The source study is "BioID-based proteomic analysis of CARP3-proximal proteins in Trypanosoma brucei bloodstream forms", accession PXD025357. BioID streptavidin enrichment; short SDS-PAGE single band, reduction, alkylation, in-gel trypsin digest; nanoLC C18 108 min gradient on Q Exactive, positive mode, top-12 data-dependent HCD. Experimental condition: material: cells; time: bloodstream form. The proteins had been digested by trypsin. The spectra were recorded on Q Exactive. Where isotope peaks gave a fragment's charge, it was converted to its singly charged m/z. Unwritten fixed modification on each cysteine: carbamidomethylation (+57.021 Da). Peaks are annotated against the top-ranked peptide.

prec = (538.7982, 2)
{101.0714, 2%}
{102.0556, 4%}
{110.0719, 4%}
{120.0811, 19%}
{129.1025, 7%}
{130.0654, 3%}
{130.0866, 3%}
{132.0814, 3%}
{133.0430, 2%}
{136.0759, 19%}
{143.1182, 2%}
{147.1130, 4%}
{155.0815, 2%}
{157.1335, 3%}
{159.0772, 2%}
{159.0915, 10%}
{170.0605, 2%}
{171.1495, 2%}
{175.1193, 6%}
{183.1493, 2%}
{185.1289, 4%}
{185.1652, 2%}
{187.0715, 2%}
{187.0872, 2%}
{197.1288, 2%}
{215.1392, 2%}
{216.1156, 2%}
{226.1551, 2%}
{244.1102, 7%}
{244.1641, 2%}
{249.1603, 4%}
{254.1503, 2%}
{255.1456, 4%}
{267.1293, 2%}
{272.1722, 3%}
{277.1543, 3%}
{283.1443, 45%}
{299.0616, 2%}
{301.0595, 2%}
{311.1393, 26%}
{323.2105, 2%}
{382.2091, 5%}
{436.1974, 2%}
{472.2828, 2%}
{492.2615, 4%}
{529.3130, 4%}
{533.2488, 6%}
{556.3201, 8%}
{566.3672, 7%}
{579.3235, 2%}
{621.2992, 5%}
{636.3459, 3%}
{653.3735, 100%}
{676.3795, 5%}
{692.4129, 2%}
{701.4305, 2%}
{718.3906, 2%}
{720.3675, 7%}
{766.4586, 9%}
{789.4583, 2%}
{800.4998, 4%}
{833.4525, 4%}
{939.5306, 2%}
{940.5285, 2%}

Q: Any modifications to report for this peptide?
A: None to report.

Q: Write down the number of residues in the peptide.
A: 9 amino acid residues.

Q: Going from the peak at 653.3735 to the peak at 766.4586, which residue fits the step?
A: Observed 113.0851, residue mass 113.0841, matched to leucine or isoleucine (L/I).

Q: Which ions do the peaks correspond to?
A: 101.0714 [imm(Q)], 120.0811 [imm(F)], 136.0759 [imm(Y)], 155.0815 [internal PG], 175.1193 [y1], 249.1603 [internal YI-CO], 254.1503 [internal PGV], 255.1456 [y2-NH3], 272.1722 [y2], 277.1543 [internal YI], 283.1443 [a2], 311.1393 [b2], 382.2091 [internal PGVQ], 556.3201 [y5], 636.3459 [y6-NH3], 653.3735 [y6], 766.4586 [y7]

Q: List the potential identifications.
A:
#1 FYIPGVQPR (0.98)

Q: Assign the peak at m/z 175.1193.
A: Ion: y1. m/z: 175.1193. Corresponds to the last residue (R), charge 1+.

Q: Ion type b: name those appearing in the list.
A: b2.